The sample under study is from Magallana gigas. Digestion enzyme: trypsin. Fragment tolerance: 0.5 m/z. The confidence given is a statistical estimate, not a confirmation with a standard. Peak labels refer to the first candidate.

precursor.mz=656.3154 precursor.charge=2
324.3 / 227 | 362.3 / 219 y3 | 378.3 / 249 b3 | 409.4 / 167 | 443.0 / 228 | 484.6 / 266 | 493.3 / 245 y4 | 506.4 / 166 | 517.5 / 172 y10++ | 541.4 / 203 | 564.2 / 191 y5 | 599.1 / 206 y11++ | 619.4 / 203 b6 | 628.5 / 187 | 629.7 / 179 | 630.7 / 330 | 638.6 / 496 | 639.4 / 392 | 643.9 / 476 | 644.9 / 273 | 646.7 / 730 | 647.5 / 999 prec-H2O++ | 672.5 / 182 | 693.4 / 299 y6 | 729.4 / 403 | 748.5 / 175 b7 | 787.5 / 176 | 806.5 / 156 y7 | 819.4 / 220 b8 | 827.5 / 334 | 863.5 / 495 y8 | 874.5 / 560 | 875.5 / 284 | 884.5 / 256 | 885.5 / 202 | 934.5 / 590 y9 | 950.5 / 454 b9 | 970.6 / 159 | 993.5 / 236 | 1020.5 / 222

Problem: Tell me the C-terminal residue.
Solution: K (lysine).

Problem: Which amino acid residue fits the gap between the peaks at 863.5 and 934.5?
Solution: The interval measures 71.0 and matches alanine (A), residue mass 71.0.

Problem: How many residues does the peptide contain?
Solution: Number of residues: 12.

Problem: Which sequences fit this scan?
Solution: {"DYVAGLEAMSQK": 0.99}

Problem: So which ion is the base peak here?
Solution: m/z: 647.5 | Ion: prec-H2O++ | Description: the whole peptide after loss of water

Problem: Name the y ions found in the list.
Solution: y3, y4, y5, y6, y7, y8, y9, y10 and y11.